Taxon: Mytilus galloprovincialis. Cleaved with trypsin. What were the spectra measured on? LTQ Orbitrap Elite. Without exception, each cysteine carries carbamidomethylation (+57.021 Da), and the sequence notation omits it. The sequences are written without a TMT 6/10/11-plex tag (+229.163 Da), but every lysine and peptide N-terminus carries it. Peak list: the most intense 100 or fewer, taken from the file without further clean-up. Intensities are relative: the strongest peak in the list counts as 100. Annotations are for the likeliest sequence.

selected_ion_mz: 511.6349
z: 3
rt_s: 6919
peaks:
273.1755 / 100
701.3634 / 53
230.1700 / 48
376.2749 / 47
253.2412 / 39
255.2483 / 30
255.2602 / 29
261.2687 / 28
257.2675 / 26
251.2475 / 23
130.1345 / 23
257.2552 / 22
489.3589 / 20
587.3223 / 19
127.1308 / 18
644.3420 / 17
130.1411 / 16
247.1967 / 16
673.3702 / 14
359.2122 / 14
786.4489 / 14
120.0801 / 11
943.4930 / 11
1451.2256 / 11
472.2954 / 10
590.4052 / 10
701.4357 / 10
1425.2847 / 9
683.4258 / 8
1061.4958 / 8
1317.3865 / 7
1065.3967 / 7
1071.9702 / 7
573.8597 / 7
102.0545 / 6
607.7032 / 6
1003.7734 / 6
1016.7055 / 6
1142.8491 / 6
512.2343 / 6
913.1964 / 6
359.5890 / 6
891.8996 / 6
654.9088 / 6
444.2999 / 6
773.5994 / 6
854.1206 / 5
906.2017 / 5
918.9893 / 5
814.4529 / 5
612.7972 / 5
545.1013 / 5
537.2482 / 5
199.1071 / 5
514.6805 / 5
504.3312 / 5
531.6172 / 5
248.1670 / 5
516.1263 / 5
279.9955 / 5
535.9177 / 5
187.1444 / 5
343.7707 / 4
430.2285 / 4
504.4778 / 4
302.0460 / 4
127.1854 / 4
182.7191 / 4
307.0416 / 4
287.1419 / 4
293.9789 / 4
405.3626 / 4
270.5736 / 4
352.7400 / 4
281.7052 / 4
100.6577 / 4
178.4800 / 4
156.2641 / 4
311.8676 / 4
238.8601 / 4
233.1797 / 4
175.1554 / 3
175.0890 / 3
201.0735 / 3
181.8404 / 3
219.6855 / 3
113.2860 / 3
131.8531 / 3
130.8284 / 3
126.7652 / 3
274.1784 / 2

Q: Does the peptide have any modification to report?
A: No, there is none to report.

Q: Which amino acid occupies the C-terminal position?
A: The residue is lysine (K).

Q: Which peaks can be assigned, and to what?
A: 376.27 y1+, 489.36 y2+, 590.41 y3+, 359.21 b1+, 472.30 b2+, 587.32 b3+, 644.34 b4+, 701.36 b5+, 814.45 b6+, 943.49 b7+, 701.44 y4-H2O+, 444.30 a2+, 673.37 a5+, 786.45 a6+, 102.05 immonium E, 230.17 tag ion, 127.13 reporter ion, 130.13 reporter ion, 130.14 reporter ion

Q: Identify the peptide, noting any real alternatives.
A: EIDGGLETIK, 99%

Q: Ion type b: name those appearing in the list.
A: b1, b2, b3, b4, b5, b6 and b7.

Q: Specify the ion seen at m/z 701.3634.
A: The m/z 701.3634 peak is b5+, meaning the first 5 residues (EIDGG), charge 1+.